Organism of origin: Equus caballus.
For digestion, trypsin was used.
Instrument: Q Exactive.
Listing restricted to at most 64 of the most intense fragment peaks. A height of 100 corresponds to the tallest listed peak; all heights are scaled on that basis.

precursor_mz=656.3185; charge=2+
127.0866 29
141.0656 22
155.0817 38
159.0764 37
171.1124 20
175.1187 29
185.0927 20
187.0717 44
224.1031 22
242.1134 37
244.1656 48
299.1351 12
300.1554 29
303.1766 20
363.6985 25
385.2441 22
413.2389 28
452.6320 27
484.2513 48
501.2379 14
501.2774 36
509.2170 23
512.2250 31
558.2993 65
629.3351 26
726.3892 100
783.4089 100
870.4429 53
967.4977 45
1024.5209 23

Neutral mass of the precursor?
By the relation M = (m/z − 1.00728) × 2, M is 1310.622 Da.

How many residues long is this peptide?
15 residues.

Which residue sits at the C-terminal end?
R = arginine.

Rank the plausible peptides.
GETGPSGPAGPTGAR [99%]

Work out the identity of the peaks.
  783.4089 y9
  726.3892 y8
  558.2993 y6
  870.4429 y10
  484.2513 y11++
  967.4977 y11
  187.0717 b2
  155.0817 int(GP)
  159.0764 a2
  242.1134 int(GPS)
  501.2774 y5
  127.0866 int(GP-CO)
  175.1187 y1
  629.3351 y7
  363.6985 y8++
  1024.5209 y12
  224.1031 int(GPS-H2O)
  303.1766 y3
  185.0927 int(PS)
  299.1351 int(GPSG)

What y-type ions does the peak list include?
y1, y3, y5, y6, y7, y8, y9, y10, y11 and y12.